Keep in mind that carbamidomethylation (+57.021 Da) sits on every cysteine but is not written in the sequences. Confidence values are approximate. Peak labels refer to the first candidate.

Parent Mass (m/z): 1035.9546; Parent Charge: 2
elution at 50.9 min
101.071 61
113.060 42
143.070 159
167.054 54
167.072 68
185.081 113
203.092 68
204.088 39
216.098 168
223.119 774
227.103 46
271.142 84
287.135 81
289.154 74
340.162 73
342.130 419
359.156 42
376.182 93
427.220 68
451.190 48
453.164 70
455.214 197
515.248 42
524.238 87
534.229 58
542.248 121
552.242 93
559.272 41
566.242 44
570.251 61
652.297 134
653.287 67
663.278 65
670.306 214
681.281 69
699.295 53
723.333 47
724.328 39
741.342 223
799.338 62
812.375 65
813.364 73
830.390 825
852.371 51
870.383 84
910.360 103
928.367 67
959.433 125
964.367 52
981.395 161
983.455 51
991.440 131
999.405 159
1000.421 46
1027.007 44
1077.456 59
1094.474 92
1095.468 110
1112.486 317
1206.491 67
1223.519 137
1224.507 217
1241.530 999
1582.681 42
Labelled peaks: {"y3": 289.154, "y4": 376.182, "y8": 830.390, "y9": 959.433, "b2": 227.103, "b5": 570.251, "b6": 699.295, "b8": 928.367, "b9": 999.405, "b10": 1112.486, "b11": 1241.530, "y3-H2O": 271.142, "y4-NH3": 359.156, "y8-H2O": 812.375, "y8-NH3": 813.364, "b4-H2O": 451.190, "b5-H2O": 552.242, "b6-H2O": 681.281, "b8-H2O": 910.360, "b9-H2O": 981.395, "b10-H2O": 1094.474, "b10-NH3": 1095.468, "b11-H2O": 1223.519, "b11-NH3": 1224.507, "internal SQ": 216.098, "internal SQA": 287.135, "internal PNQ": 340.162, "internal PED": 342.130, "internal PEDL": 455.214, "internal PEDLS": 542.248, "internal PEDLSQ": 670.306, "imm(Q)": 101.071}
Possible identities:
* EPNQTENDALEPEDLSQAA	90%
PTMs: none
Chemical formula: C84H131N23O38
Calculated mass: 2069.9025 Da
Precursor error: -3.8 ppm
Intensity explained: 65%
Bonds covered: 9 of 18
Organism: Homo sapiens
Observed mass: 2069.895 Da

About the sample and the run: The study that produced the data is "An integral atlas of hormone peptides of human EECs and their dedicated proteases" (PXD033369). Origin (species): Homo sapiens. Conditions of this sample: genotype: wild type. Measurement was carried out with no protease digestion. Tandem mass spectra were obtained on Orbitrap Exploris 480.